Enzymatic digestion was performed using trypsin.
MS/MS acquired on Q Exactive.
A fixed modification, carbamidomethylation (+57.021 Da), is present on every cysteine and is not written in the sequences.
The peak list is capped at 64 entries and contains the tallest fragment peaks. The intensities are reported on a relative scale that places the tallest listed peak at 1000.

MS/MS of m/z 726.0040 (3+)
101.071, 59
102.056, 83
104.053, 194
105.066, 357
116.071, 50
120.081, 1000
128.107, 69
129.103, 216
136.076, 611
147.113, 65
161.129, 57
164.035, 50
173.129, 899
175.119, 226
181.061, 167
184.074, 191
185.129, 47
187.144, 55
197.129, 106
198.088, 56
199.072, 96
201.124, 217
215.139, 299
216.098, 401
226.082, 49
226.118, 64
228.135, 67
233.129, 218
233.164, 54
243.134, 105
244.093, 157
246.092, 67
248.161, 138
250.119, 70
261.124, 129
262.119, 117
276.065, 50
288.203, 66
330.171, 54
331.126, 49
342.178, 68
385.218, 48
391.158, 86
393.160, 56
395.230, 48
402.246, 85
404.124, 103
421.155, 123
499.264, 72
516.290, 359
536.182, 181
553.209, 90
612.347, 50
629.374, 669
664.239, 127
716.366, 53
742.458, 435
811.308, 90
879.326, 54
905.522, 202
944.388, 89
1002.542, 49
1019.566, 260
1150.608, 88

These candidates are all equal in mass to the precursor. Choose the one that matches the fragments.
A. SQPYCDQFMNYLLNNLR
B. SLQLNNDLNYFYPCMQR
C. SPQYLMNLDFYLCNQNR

A fits best. The number of matched b and y ions is 11 for A, 2 for B and 1 for C.

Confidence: 99%
Explained peaks: {"imm Q": 101.071, "imm M": 104.053, "imm F": 120.081, "imm Y": 136.076, "y1": 175.119, "b2-H2O": 198.088, "b2-NH3": 199.072, "b2": 216.098, "internal QP": 226.118, "internal LN": 228.135, "internal PY-CO": 233.129, "internal DQ": 244.093, "internal MN": 246.092, "internal PY": 261.124, "internal CD": 276.065, "y2": 288.203, "internal LNN": 342.178, "y3-NH3": 385.218, "internal FMN": 393.160, "y3": 402.246, "internal CDQ": 404.124, "internal PYC": 421.155, "y4-NH3": 499.264, "y4": 516.290, "internal PYCD": 536.182, "y5-NH3": 612.347, "y5": 629.374, "internal PYCDQ": 664.239, "y6": 742.458, "internal PYCDQF": 811.308, "b7": 879.326, "y7": 905.522, "y8-NH3": 1002.542, "y8": 1019.566, "y9": 1150.608}